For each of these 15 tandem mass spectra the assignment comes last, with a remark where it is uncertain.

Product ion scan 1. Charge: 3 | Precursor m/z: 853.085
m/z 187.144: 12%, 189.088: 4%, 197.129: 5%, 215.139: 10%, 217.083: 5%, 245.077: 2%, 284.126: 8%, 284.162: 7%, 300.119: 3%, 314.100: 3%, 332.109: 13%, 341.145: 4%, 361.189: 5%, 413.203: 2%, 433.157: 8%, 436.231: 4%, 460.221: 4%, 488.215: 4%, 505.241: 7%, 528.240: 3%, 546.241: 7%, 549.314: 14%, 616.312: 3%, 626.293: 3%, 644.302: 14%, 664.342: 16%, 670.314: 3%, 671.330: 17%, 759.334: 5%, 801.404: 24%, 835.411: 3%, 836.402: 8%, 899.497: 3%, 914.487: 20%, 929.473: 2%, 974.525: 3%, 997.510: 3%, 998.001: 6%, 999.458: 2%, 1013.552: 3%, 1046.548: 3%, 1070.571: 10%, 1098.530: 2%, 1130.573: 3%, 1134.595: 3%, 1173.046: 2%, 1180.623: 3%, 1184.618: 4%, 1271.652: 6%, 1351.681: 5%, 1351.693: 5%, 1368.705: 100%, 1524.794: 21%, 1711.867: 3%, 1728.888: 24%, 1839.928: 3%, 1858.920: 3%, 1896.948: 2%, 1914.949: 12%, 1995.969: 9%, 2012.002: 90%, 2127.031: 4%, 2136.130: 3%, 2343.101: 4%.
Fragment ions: 187.144 is a2+, 189.088 is int. TS, 197.129 is b2-H2O+, 215.139 is b2+, 217.083 is int. SE, 245.077 is int. ED, 284.126 is int. PGE, 284.162 is b3-H2O+, 314.100 is int. SED-H2O, 332.109 is int. SED, 341.145 is int. PGEG, 361.189 is int. GFK[+27.9949], 413.203 is b4-H2O+, 433.157 is int. TSED, 436.231 is y3+, 488.215 is int. PGEGF, 546.241 is b5+, 549.314 is y4+, 644.302 is int. PGEGFK[+27.9949], 664.342 is y5+, 801.404 is y6+, 914.487 is y7+, 929.473 is y16++, 1013.552 is y8+, 1070.571 is y9+, 1184.618 is y10+, 1271.652 is y11+, 1351.681 is y12-NH3+, 1368.705 is y12+, 1524.794 is y13+, 1711.867 is y15-NH3+, 1728.888 is y15+, 1839.928 is y16-H2O+, 1896.948 is y17-H2O+, 1914.949 is y17+, 2012.002 is y18+, 2127.031 is y19+, 2343.101 is y21+
Candidates, best first:
  ITSEDPGEGFK[+27.9949]PSNGVLHDLNFR - 90%
Share of listed intensity explained: 81%
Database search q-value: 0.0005
Organism: Sordaria macrospora
Observed mass: 2556.233 Da
Order not fixed by the main ion series: I1-T2, S3-E4, G9-F10, N21-R23

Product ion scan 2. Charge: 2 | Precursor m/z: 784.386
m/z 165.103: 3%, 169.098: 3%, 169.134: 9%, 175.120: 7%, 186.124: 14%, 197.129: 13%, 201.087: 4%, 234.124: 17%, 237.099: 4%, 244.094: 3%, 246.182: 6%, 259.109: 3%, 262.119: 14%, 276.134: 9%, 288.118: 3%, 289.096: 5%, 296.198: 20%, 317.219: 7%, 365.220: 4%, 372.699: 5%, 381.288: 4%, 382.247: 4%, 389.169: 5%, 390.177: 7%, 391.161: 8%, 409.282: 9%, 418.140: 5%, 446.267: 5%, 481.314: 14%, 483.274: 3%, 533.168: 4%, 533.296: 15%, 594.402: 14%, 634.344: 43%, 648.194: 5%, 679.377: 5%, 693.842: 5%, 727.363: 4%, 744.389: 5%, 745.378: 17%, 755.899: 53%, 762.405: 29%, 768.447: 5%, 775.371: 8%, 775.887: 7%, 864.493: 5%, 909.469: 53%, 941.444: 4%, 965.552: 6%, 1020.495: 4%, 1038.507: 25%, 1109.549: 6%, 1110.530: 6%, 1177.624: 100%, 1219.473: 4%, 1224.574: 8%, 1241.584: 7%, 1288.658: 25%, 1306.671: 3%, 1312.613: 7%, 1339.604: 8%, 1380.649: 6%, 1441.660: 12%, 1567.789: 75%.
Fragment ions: 175.120 is y1+, 234.124 is a2+, 262.119 is b2+, 391.161 is b3+, 483.274 is y8++, 679.377 is y5+, 727.363 is y12++, 775.887 is prec-NH3++, 864.493 is y7+, 965.552 is y8+, 1177.624 is y10+, 1288.658 is y11-H2O+, 1306.671 is y11+
Candidates, best first:
  NFQ[+0.9840]PDTGKIEVYR - 95%
Share of listed intensity explained: 25%
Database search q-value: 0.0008
Organism: Sordaria macrospora
Observed mass: 1566.757 Da
Order not fixed by the main ion series: P4-D5, G7-K8, I9-Y12

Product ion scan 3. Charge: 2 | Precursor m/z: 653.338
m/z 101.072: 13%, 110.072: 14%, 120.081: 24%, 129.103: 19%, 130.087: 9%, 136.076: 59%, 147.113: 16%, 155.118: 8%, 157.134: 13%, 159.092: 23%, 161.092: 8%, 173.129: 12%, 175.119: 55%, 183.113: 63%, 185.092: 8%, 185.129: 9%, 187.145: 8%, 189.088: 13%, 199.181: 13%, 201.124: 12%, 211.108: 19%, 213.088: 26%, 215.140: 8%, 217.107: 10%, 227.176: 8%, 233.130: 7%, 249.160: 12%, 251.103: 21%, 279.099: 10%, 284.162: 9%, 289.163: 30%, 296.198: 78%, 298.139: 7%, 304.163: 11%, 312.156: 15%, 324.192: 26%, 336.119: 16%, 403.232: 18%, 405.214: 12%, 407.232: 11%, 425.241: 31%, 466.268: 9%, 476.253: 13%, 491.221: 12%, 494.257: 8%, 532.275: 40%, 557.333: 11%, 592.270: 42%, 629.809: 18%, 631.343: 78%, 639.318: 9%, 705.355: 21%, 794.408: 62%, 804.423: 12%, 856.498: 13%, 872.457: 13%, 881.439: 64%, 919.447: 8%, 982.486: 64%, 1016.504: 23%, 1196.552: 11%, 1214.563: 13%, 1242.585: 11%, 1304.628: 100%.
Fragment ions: 136.076 is imm Y, 161.092 is int. TS-CO, 175.119 is y1+, 183.113 is a2+, 187.145 is int. LT-CO, 189.088 is int. TS, 199.181 is int. LL-CO, 211.108 is b2+, 215.140 is int. LT, 227.176 is int. LL, 251.103 is int. SY, 296.198 is a3+, 304.163 is y2+, 324.192 is b3+, 403.232 is y3+, 407.232 is b4-H2O+, 425.241 is b4+, 532.275 is y4+, 631.343 is y5+, 794.408 is y6+, 881.439 is y7+, 982.486 is y8+
Candidates, best first:
  D[-18.0106]LLTSYVEVER - 90%
Share of listed intensity explained: 53%
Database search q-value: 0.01
Organism: Sordaria macrospora
Observed mass: 1304.661 Da
Order not fixed by the main ion series: D1-L2

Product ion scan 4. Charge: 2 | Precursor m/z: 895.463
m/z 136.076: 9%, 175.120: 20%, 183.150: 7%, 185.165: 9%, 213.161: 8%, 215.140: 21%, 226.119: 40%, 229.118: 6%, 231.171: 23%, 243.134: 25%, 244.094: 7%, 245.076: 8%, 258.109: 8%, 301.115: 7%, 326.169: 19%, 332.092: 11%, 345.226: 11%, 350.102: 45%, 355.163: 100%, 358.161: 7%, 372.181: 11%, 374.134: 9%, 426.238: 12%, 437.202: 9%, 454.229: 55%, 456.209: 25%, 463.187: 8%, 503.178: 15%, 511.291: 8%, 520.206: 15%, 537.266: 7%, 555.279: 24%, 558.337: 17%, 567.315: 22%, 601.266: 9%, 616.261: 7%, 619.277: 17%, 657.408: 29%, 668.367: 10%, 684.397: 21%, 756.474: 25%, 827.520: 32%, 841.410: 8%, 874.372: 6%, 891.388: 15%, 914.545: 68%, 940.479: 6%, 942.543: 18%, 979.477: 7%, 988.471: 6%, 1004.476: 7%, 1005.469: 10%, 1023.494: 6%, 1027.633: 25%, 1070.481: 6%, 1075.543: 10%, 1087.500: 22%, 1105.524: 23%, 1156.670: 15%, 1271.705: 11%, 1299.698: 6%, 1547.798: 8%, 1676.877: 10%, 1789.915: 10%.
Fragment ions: 175.120 is y1+, 215.140 is a2+, 243.134 is b2+, 345.226 is y3+, 358.161 is int. DEL, 372.181 is b3+, 558.337 is y5+, 616.261 is b5-H2O+, 657.408 is y6+, 756.474 is y7+, 827.520 is y8+, 914.545 is y9+, 1027.633 is y10+, 1156.670 is y11+, 1271.705 is y12+, 1547.798 is y14+, 1676.877 is y15+
Candidates, best first:
  LET[+27.9949]FDELSAVVNVAVR - 85%
Share of listed intensity explained: 32%
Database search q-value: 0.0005
Organism: Sordaria macrospora
Observed mass: 1788.911 Da
Order not fixed by the main ion series: N12-V13, A14-V15

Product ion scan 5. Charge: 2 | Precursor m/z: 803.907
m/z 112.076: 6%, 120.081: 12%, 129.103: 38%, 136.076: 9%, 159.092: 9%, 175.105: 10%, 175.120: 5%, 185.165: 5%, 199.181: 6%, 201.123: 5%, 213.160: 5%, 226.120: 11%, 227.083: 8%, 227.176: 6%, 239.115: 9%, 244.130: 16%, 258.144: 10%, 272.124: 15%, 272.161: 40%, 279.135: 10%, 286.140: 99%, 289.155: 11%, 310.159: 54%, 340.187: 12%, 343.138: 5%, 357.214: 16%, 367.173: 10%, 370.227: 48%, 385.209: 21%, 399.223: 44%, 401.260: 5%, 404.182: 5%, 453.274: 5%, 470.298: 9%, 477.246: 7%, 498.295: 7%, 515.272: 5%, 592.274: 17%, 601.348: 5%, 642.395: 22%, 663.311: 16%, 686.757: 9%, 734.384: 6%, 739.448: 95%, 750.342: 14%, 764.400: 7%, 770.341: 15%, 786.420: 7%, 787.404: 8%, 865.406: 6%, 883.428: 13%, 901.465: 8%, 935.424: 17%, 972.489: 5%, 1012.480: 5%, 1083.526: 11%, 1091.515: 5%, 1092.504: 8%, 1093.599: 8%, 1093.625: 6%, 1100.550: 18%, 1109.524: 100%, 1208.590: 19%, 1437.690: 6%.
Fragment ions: 129.103 is y1-H2O+, 258.144 is a3+, 286.140 is b3+, 340.187 is int. PEL, 399.223 is b4+, 470.298 is a5+, 477.246 is int. PELH, 498.295 is b5+, 592.274 is int. PELHD, 663.311 is int. PELHDA, 770.341 is y7+, 865.406 is y8-H2O+, 883.428 is y8+, 1012.480 is y9+, 1091.515 is y10-H2O+, 1092.504 is y10-NH3+, 1109.524 is y10+, 1208.590 is y11+
Candidates, best first:
  GDIIVPELHDAS[+27.9949]GQK - 35%
Observed mass: 1605.799 Da

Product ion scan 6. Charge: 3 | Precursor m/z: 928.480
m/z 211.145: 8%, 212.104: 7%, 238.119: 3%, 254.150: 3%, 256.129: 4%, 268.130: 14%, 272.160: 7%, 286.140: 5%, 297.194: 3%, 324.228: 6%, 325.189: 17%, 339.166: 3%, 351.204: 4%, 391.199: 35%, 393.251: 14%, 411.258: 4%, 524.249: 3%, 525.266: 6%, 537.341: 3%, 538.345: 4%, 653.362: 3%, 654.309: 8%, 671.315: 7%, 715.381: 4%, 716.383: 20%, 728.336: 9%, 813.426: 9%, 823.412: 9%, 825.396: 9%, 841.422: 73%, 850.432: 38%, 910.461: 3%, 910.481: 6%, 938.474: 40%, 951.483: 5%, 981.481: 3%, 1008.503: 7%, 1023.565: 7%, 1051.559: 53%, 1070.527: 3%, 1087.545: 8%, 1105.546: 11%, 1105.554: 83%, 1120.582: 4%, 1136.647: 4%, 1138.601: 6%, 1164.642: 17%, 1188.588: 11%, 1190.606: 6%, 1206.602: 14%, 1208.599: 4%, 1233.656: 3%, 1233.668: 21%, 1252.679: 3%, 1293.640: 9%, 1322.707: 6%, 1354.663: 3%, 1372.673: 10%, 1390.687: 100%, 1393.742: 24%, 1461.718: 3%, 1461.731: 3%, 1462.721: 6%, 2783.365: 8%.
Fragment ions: no ion series assigned
Candidates, best first: none found
Observed mass: 2782.418 Da

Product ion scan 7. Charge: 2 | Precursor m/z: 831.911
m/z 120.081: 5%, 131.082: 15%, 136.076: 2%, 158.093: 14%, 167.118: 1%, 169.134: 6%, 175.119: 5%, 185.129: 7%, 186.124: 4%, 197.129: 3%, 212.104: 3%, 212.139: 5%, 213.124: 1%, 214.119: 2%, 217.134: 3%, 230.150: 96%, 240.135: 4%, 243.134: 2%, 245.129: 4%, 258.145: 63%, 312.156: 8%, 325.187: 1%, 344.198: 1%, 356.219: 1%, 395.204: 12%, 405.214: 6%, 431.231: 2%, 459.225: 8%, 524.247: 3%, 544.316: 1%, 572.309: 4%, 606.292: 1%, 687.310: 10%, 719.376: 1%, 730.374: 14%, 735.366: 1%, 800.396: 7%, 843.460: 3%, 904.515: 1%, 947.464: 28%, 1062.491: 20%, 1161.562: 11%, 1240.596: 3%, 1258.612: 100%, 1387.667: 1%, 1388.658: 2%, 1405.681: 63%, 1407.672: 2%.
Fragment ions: 120.081 is imm F, 131.082 is a1+, 136.076 is imm Y, 158.093 is y1-NH3+, 169.134 is int. PV-CO, 175.119 is y1+, 197.129 is int. PV, 217.134 is int. FP-CO, 230.150 is a2+, 240.135 is b2-H2O+, 245.129 is int. FP, 258.145 is b2+, 312.156 is int. PVD, 344.198 is int. VFP, 395.204 is y3+, 405.214 is b3+, 459.225 is int. FPVD, 524.247 is y4+, 572.309 is int. PVDFI, 687.310 is y5+, 800.396 is y6+, 947.464 is y7+, 1062.491 is y8+, 1161.562 is y9+, 1240.596 is y10-H2O+, 1258.612 is y10+, 1387.667 is y11-H2O+, 1388.658 is y11-NH3+, 1405.681 is y11+
Candidates, best first:
  [+57.0215]-TVFPVDFIYEGYR - 45%
Observed mass: 1661.807 Da

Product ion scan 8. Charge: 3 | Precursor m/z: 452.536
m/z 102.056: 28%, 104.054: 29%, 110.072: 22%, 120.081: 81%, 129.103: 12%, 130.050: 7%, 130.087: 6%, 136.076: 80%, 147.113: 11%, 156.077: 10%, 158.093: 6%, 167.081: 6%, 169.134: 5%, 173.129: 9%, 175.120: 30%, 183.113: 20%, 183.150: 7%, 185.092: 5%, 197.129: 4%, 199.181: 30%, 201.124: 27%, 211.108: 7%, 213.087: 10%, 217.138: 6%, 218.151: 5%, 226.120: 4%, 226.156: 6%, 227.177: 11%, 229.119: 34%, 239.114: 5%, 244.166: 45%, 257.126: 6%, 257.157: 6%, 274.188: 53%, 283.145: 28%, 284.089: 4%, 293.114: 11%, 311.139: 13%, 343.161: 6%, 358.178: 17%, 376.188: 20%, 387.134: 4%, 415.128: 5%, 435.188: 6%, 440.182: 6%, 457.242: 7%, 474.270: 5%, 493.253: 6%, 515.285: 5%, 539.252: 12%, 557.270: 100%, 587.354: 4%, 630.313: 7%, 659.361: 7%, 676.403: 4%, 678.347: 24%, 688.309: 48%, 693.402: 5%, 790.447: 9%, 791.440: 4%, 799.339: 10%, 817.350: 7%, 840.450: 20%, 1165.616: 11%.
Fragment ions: 102.056 is a1+, 104.054 is imm M, 120.081 is imm F, 136.076 is imm Y, 158.093 is y1-NH3+, 175.120 is y1+, 201.124 is a2+, 211.108 is b2-H2O+, 229.119 is b2+, 274.188 is y2+, 283.145 is int. FY-CO, 284.089 is int. N[-17.0265]GE, 293.114 is int. YE, 311.139 is int. FY, 358.178 is b3-H2O+, 376.188 is b3+, 415.128 is int. EMN[-17.0265]G, 440.182 is int. FYE, 539.252 is b4+, 557.270 is y5+, 688.309 is y6+, 799.339 is b6+, 817.350 is y7+
Candidates, best first:
  EVFYEMN[-17.0265]GEVR - 70%
Observed mass: 1354.586 Da

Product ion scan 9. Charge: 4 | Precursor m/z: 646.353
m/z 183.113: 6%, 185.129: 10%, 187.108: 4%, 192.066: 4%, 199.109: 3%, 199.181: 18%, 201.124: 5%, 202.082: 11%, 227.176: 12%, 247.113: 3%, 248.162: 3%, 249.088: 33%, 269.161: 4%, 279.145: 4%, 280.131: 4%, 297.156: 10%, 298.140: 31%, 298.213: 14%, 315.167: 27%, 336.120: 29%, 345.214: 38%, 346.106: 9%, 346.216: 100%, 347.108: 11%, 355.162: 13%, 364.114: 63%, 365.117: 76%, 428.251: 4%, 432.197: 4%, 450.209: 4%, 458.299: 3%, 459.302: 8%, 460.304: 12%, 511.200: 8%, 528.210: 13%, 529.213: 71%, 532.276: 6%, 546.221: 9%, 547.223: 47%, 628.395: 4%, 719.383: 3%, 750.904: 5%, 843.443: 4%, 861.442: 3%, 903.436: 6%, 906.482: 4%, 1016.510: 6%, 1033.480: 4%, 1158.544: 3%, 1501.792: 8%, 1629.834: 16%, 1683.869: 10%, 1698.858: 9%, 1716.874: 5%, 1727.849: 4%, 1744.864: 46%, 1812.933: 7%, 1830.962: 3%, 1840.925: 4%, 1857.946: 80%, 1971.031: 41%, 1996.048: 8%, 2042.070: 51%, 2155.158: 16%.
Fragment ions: 202.082 is b2+, 297.156 is b3-H2O+, 298.140 is b3-NH3+, 298.213 is int. ILA, 315.167 is b3+, 428.251 is b4+, 532.276 is y5+, 750.904 is y13++, 1629.834 is y14+, 1727.849 is y15-NH3+, 1744.864 is y15+, 1840.925 is y16-NH3+, 1857.946 is y16+, 1971.031 is y17+, 2042.070 is y18+, 2155.158 is y19+
Candidates, best first:
  NSLILAILDEYRPNKPNVGNVS[+27.9949]K - 35%
Observed mass: 2581.383 Da

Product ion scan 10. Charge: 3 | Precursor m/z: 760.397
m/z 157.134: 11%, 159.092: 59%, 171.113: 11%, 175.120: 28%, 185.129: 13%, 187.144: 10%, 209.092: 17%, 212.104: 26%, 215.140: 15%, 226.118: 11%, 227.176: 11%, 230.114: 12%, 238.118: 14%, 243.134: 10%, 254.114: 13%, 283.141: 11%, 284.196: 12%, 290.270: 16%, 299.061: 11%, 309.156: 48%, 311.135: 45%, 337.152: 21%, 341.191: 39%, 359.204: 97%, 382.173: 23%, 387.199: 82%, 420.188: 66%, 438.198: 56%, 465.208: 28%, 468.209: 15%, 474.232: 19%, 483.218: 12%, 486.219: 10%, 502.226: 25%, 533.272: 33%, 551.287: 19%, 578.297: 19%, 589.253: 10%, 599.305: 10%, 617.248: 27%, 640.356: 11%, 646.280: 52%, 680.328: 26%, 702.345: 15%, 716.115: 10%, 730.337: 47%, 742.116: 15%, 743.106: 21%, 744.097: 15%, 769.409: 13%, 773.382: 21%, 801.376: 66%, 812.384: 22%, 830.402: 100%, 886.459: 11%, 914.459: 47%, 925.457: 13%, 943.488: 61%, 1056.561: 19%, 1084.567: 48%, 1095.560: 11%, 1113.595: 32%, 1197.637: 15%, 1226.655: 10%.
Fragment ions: no ion series assigned
Candidates, best first: no peptide assigned
Observed mass: 2278.169 Da

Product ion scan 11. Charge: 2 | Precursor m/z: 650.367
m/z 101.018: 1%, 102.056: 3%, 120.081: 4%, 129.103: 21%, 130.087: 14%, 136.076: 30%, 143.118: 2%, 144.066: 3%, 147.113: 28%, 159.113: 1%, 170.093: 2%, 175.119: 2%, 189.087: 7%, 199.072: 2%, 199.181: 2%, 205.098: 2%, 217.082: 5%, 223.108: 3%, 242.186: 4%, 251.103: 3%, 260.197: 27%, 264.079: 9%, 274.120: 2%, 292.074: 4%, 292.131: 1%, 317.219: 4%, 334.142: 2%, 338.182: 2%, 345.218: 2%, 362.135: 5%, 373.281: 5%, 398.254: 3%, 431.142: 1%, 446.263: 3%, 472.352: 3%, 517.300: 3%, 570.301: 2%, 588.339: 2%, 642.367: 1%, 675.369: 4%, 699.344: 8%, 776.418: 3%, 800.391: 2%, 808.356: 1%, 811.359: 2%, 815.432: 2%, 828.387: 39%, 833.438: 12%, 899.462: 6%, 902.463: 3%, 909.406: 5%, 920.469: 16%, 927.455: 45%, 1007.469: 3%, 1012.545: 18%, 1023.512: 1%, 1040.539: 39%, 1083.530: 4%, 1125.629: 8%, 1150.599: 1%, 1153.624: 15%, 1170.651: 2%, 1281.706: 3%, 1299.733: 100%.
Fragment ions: 102.056 is imm E, 129.103 is y1-H2O+, 130.087 is y1-NH3+, 147.113 is y1+, 242.186 is y2-H2O+, 260.197 is y2+, 373.281 is y3+, 398.254 is b3+, 431.142 is int. D[+57.0215]EE, 472.352 is y4+, 570.301 is b4+, 699.344 is b5+, 800.391 is a6+, 811.359 is b6-NH3+, 828.387 is b6+, 899.462 is a7+, 927.455 is b7+, 1012.545 is a8+, 1023.512 is b8-NH3+, 1040.539 is b8+, 1125.629 is a9+, 1153.624 is b9+, 1299.733 is prec+
Candidates, best first:
  RLQD[+57.0215]EEVILK - 70%
Observed mass: 1298.719 Da

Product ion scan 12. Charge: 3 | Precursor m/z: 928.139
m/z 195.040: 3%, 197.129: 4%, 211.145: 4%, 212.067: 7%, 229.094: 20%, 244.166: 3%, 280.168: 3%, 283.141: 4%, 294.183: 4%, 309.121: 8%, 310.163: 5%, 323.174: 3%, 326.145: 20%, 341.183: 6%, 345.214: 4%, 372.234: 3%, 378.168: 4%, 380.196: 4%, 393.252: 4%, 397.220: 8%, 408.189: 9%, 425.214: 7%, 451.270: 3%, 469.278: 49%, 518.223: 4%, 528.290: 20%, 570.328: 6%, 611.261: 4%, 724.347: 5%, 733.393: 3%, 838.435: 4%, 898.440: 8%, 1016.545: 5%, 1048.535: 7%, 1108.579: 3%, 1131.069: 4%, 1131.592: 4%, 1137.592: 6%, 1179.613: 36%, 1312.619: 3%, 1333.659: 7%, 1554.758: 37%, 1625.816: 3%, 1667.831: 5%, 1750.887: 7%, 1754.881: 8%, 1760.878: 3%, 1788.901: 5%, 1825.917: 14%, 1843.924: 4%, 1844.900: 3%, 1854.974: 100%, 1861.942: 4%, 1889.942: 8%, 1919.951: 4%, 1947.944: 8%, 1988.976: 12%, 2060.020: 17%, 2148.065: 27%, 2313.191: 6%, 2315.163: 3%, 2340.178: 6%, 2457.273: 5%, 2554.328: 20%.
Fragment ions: 212.067 is b2-NH3+, 229.094 is b2+, 294.183 is int. PVP, 309.121 is b3-NH3+, 323.174 is int. PPQ, 326.145 is b3+, 397.220 is a4+, 408.189 is b4-NH3+, 425.214 is b4+, 451.270 is y4-H2O+, 469.278 is y4+, 570.328 is y5+, 733.393 is y6+, 1131.069 is y19++, 1179.613 is y20++, 1947.944 is y16+, 2148.065 is y18+, 2340.178 is y20-H2O+, 2457.273 is y21+, 2554.328 is y22+
Candidates, best first:
  NNPVPISIS[+27.9949]VDTWDRDIVYTPPQK - 15%
  NNPVPIS[+27.9949]ISVDTWDRDIVYTPPQK - 10%
  NNPVPISISVDT[+27.9949]WDRDIVYTPPQK - 10%
Observed mass: 2781.395 Da

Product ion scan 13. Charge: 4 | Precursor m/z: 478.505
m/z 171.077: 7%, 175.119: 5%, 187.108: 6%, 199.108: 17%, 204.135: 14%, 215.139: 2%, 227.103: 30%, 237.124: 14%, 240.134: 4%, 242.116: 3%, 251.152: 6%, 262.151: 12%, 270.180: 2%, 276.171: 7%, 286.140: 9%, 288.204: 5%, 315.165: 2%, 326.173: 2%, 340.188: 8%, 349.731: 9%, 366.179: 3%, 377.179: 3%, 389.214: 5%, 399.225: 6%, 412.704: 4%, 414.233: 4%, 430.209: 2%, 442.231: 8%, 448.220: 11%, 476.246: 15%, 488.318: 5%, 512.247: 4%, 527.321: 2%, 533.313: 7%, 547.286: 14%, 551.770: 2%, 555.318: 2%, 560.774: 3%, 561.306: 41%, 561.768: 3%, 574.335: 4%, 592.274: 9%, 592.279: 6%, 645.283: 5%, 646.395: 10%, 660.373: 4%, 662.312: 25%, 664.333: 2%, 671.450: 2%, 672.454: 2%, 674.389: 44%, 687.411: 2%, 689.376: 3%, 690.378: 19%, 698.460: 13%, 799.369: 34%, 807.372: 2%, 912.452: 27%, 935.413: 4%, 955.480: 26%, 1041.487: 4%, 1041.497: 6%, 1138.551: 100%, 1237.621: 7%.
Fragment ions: no ion series assigned
Candidates, best first: none found
Observed mass: 1909.991 Da

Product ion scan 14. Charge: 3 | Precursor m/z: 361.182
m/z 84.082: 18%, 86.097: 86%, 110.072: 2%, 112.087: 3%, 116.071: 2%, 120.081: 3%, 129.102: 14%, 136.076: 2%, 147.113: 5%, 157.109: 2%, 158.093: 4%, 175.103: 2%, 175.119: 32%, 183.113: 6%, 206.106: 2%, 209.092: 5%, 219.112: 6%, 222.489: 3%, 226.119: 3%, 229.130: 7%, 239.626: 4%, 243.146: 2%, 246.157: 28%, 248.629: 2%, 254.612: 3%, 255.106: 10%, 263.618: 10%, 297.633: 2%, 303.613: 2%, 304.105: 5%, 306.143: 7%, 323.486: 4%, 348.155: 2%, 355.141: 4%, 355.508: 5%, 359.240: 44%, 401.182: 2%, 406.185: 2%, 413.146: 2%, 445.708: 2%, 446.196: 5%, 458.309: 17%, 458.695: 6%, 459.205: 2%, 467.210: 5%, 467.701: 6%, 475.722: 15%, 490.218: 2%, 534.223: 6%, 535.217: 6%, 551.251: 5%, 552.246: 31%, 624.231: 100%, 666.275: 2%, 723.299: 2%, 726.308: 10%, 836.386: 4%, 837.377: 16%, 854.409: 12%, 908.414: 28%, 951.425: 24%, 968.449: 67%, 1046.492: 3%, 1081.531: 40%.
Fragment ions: 84.082 is imm K-NH3, 86.097 is imm L/I, 112.087 is imm R-NH3, 157.109 is y1-H2O+, 158.093 is y1-NH3+, 175.119 is y1+, 229.130 is y2-NH3+, 243.146 is int. NK, 246.157 is y2+, 297.633 is y5-NH3++, 303.613 is b5-H2O++, 304.105 is b5-NH3++, 306.143 is y5++, 323.486 is y8+++, 355.141 is y6-NH3++, 355.508 is prec-NH3+++, 359.240 is y3+, 458.309 is y4+, 475.722 is y8-H2O++, 624.231 is b5+, 723.299 is b6+, 726.308 is y6+, 836.386 is b7+, 837.377 is y7-NH3+, 854.409 is y7+, 951.425 is y8-NH3+, 968.449 is y8+, 1081.531 is prec+
Candidates, best first:
  LNKDDVLAR, carrying a calcium ion in place of two protons (+37.947 Da) at an undetermined site - 90%
Organism: Sordaria macrospora
Observed mass: 1080.524 Da

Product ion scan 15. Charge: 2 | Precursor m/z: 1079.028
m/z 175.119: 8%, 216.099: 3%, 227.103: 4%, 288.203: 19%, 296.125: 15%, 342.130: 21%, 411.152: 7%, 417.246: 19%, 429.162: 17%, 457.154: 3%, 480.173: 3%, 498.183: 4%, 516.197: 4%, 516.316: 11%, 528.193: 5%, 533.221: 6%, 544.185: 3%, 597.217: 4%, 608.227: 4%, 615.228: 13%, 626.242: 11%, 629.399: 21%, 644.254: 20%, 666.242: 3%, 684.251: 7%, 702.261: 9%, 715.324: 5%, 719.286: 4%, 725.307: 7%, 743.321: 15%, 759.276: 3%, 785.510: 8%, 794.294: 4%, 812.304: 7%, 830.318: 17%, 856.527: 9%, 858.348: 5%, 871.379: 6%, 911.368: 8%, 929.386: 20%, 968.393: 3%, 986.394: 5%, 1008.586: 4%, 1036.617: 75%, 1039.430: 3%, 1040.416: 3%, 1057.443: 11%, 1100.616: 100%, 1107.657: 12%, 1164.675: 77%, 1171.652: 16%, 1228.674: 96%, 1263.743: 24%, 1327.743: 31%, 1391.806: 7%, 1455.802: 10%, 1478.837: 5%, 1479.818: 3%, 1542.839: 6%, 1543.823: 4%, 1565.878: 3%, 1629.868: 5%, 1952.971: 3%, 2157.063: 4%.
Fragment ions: 175.119 is y1+, 216.099 is int. SQ, 227.103 is int. PT[+27.9949], 288.203 is y2+, 342.130 is int. DPT[+27.9949], 417.246 is y3+, 429.162 is int. PT[+27.9949]DS, 457.154 is int. DPT[+27.9949]D, 516.197 is int. PT[+27.9949]DSS, 516.316 is y4+, 528.193 is b5+, 597.217 is b6-H2O+, 615.228 is b6+, 629.399 is y5+, 644.254 is int. PT[+27.9949]DSSQ, 684.251 is b7-H2O+, 702.261 is b7+, 812.304 is b8-H2O+, 830.318 is b8+, 856.527 is y8+, 911.368 is b9-H2O+, 929.386 is b9+, 968.393 is b10-H2O+, 1036.617 is y10-CH4SO+, 1039.430 is b11-H2O+, 1040.416 is b11-NH3+, 1057.443 is b11+, 1100.616 is y10+, 1107.657 is y11-CH4SO+, 1164.675 is y12-CH4SO+, 1171.652 is y11+, 1228.674 is y12+, 1263.743 is y13-CH4SO+, 1327.743 is y13+, 1391.806 is y14-CH4SO+, 1455.802 is y14+, 1478.837 is y15-CH4SO+, 1542.839 is y15+, 1565.878 is y16-CH4SO+, 1629.868 is y16+, 1952.971 is y19-H2O+, 2157.063 is prec+
Candidates, best first:
  ADPT[+27.9949]DSSQVGAPM[+15.9949]AGVLVELR - 60%
  [+27.9949]-ADPTDSSQVGAPM[+15.9949]AGVLVELR - 25%
Organism: Sordaria macrospora
Observed mass: 2156.041 Da

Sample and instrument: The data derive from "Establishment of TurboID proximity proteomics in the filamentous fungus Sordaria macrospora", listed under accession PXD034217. The sample material stems from Sordaria macrospora. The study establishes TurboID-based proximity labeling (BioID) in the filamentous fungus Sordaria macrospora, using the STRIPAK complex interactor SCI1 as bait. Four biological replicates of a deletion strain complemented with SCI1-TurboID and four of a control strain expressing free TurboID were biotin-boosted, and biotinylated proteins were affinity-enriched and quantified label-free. Enzyme: trypsin. The instrument was Q Exactive HF. Multiply charged fragments may be listed at their singly charged m/z, since the data were charge-deconvoluted.